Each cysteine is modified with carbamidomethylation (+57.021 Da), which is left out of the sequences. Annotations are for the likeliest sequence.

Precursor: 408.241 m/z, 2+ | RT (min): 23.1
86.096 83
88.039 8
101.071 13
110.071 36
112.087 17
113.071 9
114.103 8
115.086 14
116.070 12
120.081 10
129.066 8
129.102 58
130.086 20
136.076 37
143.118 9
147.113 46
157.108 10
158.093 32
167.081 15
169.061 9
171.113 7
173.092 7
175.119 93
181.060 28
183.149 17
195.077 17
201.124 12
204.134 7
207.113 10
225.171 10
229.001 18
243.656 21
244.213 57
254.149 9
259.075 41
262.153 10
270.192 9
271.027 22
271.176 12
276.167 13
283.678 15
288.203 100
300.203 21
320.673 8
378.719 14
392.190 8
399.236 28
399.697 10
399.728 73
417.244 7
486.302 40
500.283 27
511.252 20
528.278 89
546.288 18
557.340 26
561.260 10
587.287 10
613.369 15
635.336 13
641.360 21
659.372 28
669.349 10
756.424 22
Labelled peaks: 175.119 y1 +R; 288.203 y2 +I; 417.244 y3 +E; 399.236 b4; 528.278 b5 +E; 641.360 b6 +I; 157.108 y1-H2O; 158.093 y1-NH3; 270.192 y2-H2O; 271.176 y2-NH3; 511.252 b5-NH3; 300.203 a3; 500.283 a5; 613.369 a6; 399.728 precursor-NH3 2+; 86.096 Imm-L/I; 101.071 Imm-Q; 112.087 Imm-R-NH3
Top hit: KQAAEIR
Confidence: fair
Neutral mass: 814.467 Da

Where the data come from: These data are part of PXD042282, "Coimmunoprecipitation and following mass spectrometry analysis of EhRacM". Species sampled: Entamoeba histolytica HM-1:IMSS. Recorded for this sample: strain: HM-1:IMSS; material: trophozoites; genotype: empty vector (pEhEx-HA mock); treatment: DSP crosslinking; medium: BIS medium; extract: anti-HA co-immunoprecipitation eluate. The peptides come from proteins digested with trypsin. Data were collected on Orbitrap Fusion Lumos.